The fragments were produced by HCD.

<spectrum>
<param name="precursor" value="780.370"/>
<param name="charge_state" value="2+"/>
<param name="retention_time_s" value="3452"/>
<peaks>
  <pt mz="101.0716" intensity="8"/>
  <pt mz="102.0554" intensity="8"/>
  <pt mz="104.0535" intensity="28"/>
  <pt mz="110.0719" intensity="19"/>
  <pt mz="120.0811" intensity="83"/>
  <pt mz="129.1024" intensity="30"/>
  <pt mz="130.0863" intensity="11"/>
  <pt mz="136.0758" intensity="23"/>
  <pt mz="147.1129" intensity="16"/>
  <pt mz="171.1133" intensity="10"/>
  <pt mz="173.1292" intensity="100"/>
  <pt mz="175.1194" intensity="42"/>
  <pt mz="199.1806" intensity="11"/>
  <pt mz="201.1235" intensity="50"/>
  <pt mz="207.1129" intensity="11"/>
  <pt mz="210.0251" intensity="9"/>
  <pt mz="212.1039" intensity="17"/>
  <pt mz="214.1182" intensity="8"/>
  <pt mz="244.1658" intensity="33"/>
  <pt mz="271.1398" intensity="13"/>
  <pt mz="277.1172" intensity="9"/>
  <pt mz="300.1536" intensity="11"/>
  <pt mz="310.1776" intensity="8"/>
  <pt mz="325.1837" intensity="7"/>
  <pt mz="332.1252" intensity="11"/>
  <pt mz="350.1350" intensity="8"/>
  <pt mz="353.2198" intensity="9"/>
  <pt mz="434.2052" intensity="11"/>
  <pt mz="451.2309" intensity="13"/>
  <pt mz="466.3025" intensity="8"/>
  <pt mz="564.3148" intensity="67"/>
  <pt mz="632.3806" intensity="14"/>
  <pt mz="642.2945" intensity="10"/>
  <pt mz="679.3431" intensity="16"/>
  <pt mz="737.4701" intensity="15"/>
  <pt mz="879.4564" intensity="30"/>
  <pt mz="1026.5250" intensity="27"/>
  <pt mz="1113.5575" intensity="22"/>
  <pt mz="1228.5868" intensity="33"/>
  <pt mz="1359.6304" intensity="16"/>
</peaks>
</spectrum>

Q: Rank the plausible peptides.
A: SIMN[+0.9840]SFVTDIFER [fairly high]

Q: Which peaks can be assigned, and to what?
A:
102.0554: imm E
104.0535: imm M
120.0811: imm F
173.1292: a2
175.1194: y1
201.1235: b2
277.1172: FE internal
332.1252: N[+0.9840]SF-H2O internal
350.1350: N[+0.9840]SF internal
434.2052: y3-NH3
451.2309: y3
564.3148: y4
679.3431: y5
879.4564: y7
1026.5250: y8
1113.5575: y9
1228.5868: y10
1359.6304: y11

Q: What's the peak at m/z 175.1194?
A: Ion: y1. m/z: 175.1194. Corresponds to the last residue (R), charge 1+.

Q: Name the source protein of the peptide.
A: Histone H2B type 1-A (H2BC1, Q96A08), residues 62 to 74.

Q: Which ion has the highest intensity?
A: m/z 173.1292 is labelled a2, which refers to the first 2 residues (SI), charge 1+, minus CO.